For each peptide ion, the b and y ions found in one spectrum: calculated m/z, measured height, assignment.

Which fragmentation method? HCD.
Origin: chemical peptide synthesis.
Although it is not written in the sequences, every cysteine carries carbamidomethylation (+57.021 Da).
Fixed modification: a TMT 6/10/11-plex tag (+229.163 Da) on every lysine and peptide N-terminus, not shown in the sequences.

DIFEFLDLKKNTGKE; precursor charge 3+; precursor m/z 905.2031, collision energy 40
148.060	4	y1
345.197	100	b1
458.281	40	b2
505.318	6	y2
562.340	16	y3
567.848	4	y6(2+)
605.350	24	b3
663.387	12	y4
734.392	44	b4
746.477	5	y7(2+)
777.430	16	y5
803.019	41	y8(2+)
881.461	15	b5
917.074	5	y10(2+)
969.089	5	b10(2+)
990.608	5	y11(2+)
994.545	6	b6
1055.130	6	y12(2+)
1109.572	28	b7
1128.664	4	y13(2+)
1134.688	7	y6
1185.206	4	y14(2+)

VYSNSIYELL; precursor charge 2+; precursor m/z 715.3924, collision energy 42
132.102	6	y1
245.186	9	y2
329.239	27	b1
492.302	20	b2
579.334	15	b3
693.377	38	b4
780.409	100	b5
893.493	35	b6
1056.556	9	b7
1185.599	3	b8

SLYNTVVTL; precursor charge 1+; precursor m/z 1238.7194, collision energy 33
317.202	29	b1
430.286	36	b2
593.350	41	b3
707.393	52	b4
808.440	95	b5
907.509	100	b6
1006.577	61	b7
1107.625	14	b8